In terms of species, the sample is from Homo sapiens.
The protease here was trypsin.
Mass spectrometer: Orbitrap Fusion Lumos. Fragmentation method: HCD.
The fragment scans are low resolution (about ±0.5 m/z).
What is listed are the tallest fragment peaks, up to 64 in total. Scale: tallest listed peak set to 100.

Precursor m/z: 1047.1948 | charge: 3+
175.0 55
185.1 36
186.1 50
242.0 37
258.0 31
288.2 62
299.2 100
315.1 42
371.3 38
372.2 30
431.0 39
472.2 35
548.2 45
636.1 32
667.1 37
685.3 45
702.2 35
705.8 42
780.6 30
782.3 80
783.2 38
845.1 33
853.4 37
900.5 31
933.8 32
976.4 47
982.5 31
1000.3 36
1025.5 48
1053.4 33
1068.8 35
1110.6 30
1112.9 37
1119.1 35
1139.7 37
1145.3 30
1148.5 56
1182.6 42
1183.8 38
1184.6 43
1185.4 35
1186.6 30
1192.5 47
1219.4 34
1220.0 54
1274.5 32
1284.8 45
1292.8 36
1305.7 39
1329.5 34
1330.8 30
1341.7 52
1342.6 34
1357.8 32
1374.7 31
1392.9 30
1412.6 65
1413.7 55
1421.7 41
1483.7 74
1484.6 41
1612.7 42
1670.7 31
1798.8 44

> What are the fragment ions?
175.0 y1 | 288.2 y2 | 548.2 y4 | 685.3 y5 | 782.3 y6 | 853.4 y7 | 1110.6 y9 | 1412.6 y12 | 1483.7 y13 | 1612.7 y14 | 1148.5 y21++ | 1219.4 y23++ | 1292.8 y24++ | 1392.9 y26++ | 186.1 b2 | 299.2 b3 | 1341.7 b14 or y11 | 1798.8 y16 or b19 | 783.2 y6 isotope | 1413.7 y12 isotope | 1484.6 y13 isotope

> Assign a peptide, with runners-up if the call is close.
NAIGEAFAAVGLQVDAEAAC[Carbamidomethyl]AEQAPHFLLR
Chance of being right: 0.99

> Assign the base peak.
The signal at m/z 299.2 corresponds to b3, namely the first 3 residues (NAI), charge 1+.

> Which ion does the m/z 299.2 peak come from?
The ion at m/z 299.2 is b3, corresponding to the first 3 residues (NAI), charge 1+.

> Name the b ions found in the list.
b2 and b3.

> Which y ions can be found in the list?
y1, y2, y4, y5, y6, y7, y9, y12, y13, y14, y21, y23, y24 and y26.